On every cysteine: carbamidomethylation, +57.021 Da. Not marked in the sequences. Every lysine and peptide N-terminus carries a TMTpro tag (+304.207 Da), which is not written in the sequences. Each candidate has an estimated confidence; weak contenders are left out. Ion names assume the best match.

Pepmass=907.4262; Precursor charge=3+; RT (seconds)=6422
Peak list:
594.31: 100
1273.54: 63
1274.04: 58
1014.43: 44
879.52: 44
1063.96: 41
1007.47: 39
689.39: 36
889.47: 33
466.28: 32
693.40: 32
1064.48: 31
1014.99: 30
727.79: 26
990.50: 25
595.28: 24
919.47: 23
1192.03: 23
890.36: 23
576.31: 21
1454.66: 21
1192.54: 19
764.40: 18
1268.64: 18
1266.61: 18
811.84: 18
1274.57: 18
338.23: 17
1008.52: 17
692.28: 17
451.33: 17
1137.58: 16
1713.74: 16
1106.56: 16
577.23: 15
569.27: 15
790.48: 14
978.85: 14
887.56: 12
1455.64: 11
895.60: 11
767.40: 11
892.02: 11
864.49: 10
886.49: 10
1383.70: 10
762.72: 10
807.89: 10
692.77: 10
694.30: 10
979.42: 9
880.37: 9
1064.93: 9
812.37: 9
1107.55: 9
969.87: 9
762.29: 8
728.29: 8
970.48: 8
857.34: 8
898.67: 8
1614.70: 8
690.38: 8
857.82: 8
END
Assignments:
y2 +YR	338.23
y3 +Q	466.28
y4 +Q	594.31
y5 +V	693.40
y6 +A	764.40
y7 +D	879.52
y8 +Q	1007.47
y9 +V	1106.56
y10 +C	1266.61
b3 +DGV	576.31
b4 +L	689.39
b5 +T	790.48
b6 +E	919.47
b7 +A	990.50
b8 +M[Oxidation]	1137.58
b8^2	569.27
b9 +M	1268.64
b10 +D	1383.70
b10^2	692.28
b11 +A	1454.66
b11^2	727.79
b12 +C	1614.70
b12^2	807.89
b13 +V	1713.74
b15^2 +QD	978.85
b16^2 +A	1014.43
b17^2 +V	1063.96
b19^2 +QQ	1192.03
b20^2 +Y	1273.54
y4 M+1	595.28
b4 M+1	690.38
y5 M+1	694.30
y7 M+1	880.37
y8 M+1	1008.52
y9 M+1	1107.55
b11 M+1	1455.64
Call: DGVLTEAM[Oxidation]MDACVQDAVQQYR - 0.95
Calculated mass: 2719.2576 Da
Precursor error: -0.3 ppm
Matched intensity: 67%
Backbone bonds with an ion: 18 of 20
Protein match: ATPase family AAA domain-containing protein 3B (ATAD3B, Q5T9A4)
Position in protein: 546-566
Organism: Homo sapiens
Neutral mass: 2719.257 Da

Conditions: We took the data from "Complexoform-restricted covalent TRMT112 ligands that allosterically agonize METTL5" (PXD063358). Sample origin: Homo sapiens. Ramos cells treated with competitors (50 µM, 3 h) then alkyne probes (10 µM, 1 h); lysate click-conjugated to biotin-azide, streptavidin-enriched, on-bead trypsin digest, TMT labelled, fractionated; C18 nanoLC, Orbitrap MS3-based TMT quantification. Sample details: strain: Ramos; material: cells; extract: streptavidin enrichment of probe-labelled proteins (protein-directed ABPP); method: TMT multiplex, MS3, Orbitrap; multiplexed conditions: DMSO or competitors FWG-1A, FWG-1B, FWG-2A, FWG-2B (50 µM, 3 h) followed by alkyne probes FWG-3A, FWG-3B, FWG-4A, FWG-4B (10 µM, 1 h); fraction: 05. Proteolytic enzyme: trypsin. Fragmentation was carried out by CID. Expect fragment mass errors of up to 0.5 m/z.